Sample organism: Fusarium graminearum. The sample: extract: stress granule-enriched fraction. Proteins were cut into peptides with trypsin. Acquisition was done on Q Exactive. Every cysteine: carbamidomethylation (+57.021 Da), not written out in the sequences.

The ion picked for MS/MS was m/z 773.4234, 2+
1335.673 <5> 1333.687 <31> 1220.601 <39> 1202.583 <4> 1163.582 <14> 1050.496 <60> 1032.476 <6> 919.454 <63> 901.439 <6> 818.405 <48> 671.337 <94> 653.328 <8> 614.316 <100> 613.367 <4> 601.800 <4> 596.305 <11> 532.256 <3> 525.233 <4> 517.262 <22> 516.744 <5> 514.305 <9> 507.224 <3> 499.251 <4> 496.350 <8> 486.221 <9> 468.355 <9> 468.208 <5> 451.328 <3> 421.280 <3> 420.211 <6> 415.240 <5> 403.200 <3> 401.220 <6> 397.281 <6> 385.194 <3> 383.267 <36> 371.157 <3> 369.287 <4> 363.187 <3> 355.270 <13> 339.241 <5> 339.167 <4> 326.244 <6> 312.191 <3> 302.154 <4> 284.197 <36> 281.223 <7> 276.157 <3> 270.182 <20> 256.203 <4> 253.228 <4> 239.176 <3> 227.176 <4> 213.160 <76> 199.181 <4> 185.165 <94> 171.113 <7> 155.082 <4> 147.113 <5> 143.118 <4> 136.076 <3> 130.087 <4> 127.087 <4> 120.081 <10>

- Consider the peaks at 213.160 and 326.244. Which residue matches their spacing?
  The interval measures 113.084 and matches leucine or isoleucine (L/I), residue mass 113.084.

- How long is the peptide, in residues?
  15 residues in total.

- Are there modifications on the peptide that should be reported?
  No reportable modification.

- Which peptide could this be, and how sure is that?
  {"VILGLMTFGPPGSEK": 0.99}

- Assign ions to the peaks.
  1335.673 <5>[none] 1333.687 <31>[y13] 1220.601 <39>[y12] 1202.583 <4>[y12-H2O] 1163.582 <14>[y11] 1050.496 <60>[y10] 1032.476 <6>[y10-H2O] 919.454 <63>[y9] 901.439 <6>[y9-H2O] 818.405 <48>[y8] 671.337 <94>[y7] 653.328 <8>[y7-H2O] 614.316 <100>[y6] 613.367 <4>[none] 601.800 <4>[y12-H2O(2+)] 596.305 <11>[y6-H2O] 532.256 <3>[none] 525.233 <4>[none] 517.262 <22>[y5] 516.744 <5>[y10-H2O(2+)] 514.305 <9>[none] 507.224 <3>[none] 499.251 <4>[y5-H2O] 496.350 <8>[b5] 486.221 <9>[none] 468.355 <9>[a5] 468.208 <5>[int. PPGSE] 451.328 <3>[none] 421.280 <3>[none] 420.211 <6>[y4] 415.240 <5>[int. LGLM] 403.200 <3>[int. GLMT] 401.220 <6>[none] 397.281 <6>[int. ILGL] 385.194 <3>[none] 383.267 <36>[b4] 371.157 <3>[int. PGSE] 369.287 <4>[none] 363.187 <3>[y3] 355.270 <13>[a4] 339.241 <5>[none] 339.167 <4>[int. PPGS] 326.244 <6>[b3] 312.191 <3>[none] 302.154 <4>[int. GLM] 284.197 <36>[int. ILG] 281.223 <7>[none] 276.157 <3>[y2] 270.182 <20>[none] 256.203 <4>[none] 253.228 <4>[none] 239.176 <3>[none] 227.176 <4>[int. IL] 213.160 <76>[b2] 199.181 <4>[int. IL-CO] 185.165 <94>[a2] 171.113 <7>[int. LG] 155.082 <4>[int. GP] 147.113 <5>[y1] 143.118 <4>[int. LG-CO] 136.076 <3>[none] 130.087 <4>[y1-NH3] 127.087 <4>[int. GP-CO] 120.081 <10>[imm(F)]

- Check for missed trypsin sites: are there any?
  Missed cleavages: none.

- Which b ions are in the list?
  b2, b3, b4 and b5.